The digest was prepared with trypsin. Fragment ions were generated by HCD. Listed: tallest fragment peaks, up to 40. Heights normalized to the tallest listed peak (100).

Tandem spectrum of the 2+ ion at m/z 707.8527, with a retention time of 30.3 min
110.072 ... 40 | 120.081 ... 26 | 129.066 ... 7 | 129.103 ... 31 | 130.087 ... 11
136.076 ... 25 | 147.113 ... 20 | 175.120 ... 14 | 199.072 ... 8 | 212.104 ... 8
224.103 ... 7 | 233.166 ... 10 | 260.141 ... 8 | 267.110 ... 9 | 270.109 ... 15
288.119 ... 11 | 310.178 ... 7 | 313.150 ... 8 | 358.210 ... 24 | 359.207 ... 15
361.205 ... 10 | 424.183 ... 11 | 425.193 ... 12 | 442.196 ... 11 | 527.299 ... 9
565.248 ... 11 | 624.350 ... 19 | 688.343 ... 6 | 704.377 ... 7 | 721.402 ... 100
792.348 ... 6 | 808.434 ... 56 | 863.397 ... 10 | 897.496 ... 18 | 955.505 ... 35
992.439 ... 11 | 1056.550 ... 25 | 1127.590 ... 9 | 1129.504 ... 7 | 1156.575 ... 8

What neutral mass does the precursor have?
1413.691 Da [(m/z − 1.00728) × 2].

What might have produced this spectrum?
ESAATFSPPPAPSR, confident, 99%

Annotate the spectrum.
721.402,y7
808.434,y8
955.505,y9
120.081,imm F
1056.550,y10
624.350,y6
270.109,b3-H2O
359.207,y3
175.120,y1
442.196,b5-H2O
288.119,b3
361.205,y7(2+)
527.299,y5
1127.590,y11
199.072,b2-H2O
704.377,y7-NH3

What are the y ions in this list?
y1, y3, y5, y6, y7, y8, y9, y10 and y11.

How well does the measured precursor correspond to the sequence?
m/z calculated: 707.8517. Resulting error: +1.4 ppm.